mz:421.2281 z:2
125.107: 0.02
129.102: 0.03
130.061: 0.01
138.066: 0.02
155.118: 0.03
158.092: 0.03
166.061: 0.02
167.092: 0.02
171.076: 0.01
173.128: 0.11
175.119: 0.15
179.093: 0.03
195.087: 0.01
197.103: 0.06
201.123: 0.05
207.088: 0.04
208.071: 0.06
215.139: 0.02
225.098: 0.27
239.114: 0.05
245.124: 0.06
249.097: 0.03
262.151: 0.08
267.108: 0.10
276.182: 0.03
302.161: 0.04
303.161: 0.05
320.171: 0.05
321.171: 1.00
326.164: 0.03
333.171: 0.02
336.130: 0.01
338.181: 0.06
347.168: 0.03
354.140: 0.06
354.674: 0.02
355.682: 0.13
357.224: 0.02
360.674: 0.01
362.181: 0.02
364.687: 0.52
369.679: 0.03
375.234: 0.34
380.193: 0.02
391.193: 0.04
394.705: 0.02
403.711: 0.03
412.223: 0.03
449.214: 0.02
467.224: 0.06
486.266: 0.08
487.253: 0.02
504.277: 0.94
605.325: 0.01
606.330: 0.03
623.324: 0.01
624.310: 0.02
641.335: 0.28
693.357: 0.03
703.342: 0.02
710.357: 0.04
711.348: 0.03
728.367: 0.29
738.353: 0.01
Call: LSHELSR, secure, 99%
PTMs: none
Error: -4.4 ppm
Explained intensity: 87%
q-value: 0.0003
Stretches of unproven order: none
Annotation:
175.119,y1+
262.151,y2+
375.234,y3+
504.277,y4+
641.335,y5+
321.171,y5++
728.367,y6+
364.687,y6++
201.123,b2+
338.181,b3+
467.224,b4+
158.092,y1-NH3+
245.124,y2-NH3+
357.224,y3-H2O+
486.266,y4-H2O+
487.253,y4-NH3+
623.324,y5-H2O+
624.310,y5-NH3+
710.357,y6-H2O+
355.682,y6-H2O++
320.171,b3-H2O+
449.214,b4-H2O+
173.128,a2+
412.223,precursor-H2O++
197.103,internal SH-CO
207.088,internal SH-H2O
225.098,internal SH
239.114,internal HE-CO
249.097,internal HE-H2O
267.108,internal HE
336.130,internal SHE-H2O
354.140,internal SHE
362.181,internal HEL-H2O
380.193,internal HEL

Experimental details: Sample origin: Marchantia polymorpha. Peptides were generated by digestion with trypsin. Fragment spectra were generated by HCD and measured on Orbitrap Exploris 480.